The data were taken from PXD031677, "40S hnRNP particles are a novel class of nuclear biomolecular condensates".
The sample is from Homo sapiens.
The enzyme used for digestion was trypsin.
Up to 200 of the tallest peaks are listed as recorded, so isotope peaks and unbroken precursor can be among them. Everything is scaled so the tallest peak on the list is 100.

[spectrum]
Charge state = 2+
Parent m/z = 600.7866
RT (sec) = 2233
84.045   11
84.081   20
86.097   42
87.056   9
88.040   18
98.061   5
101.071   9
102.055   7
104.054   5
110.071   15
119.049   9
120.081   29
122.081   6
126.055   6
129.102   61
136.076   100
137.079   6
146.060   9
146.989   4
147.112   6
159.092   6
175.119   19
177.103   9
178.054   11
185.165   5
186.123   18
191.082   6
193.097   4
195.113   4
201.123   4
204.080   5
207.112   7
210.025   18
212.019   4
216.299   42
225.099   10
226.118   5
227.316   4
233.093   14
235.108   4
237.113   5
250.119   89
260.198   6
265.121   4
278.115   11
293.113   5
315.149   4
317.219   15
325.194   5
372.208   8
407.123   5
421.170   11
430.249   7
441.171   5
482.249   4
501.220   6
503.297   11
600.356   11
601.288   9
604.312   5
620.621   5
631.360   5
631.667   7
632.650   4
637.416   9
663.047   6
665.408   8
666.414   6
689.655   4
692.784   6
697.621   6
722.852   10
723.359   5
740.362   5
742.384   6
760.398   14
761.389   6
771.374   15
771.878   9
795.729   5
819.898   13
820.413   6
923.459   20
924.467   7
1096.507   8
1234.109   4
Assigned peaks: 260.198 y2; 317.219 y3; 503.297 y4; 631.360 y5; 760.398 y6; 923.459 y7; 278.115 b2; 441.171 b3; 742.384 y6-H2O; 87.056 a1; 250.119 a2; 421.170 internal YEQ; 84.045 imm. E-H2O; 84.081 imm. K-NH3; 86.097 imm. L/I; 101.071 imm. Q; 102.055 imm. E; 136.076 imm. Y; 159.092 imm. W; 137.079 imm. Y+i; 924.467 y7+i
Proposed peptide: NYYEQWGKL, probability 90%
Monoisotopic mass: 1199.5611 Da | Precursor mass error: -2.1 ppm | Specificity: one end was not made by the enzyme | Stretches of unproven order: N1-Y2, K8-L9